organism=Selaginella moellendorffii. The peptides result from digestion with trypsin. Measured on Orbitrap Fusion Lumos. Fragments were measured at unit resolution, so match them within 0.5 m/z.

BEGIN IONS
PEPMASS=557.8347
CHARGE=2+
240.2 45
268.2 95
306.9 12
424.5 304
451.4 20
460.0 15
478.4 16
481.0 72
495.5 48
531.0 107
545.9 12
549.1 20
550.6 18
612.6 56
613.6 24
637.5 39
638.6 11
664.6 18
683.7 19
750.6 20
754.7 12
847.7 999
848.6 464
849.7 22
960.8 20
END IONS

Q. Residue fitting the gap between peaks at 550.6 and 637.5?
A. The gap comes to 86.9. The residue that fits is serine (S), residue mass 87.0.

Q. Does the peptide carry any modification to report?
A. No, none.

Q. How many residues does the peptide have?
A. Peptide length = 10 residues.

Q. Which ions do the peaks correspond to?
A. y3 451.4, y4 550.6, y5 637.5, y7 847.7, y7(2+) 424.5, y8 960.8, y8(2+) 481.0, b3 268.2, b5 478.4, b7 664.6, a3 240.2, y5 isotope 638.6, y7 isotope 848.6

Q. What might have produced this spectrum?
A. GPIPLSVYLR 99%

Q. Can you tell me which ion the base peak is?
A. The identity of the m/z 847.7 peak is y7: the last 7 residues (PLSVYLR), charge 1+.

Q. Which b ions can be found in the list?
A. b3, b5 and b7.

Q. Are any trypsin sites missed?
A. No, none.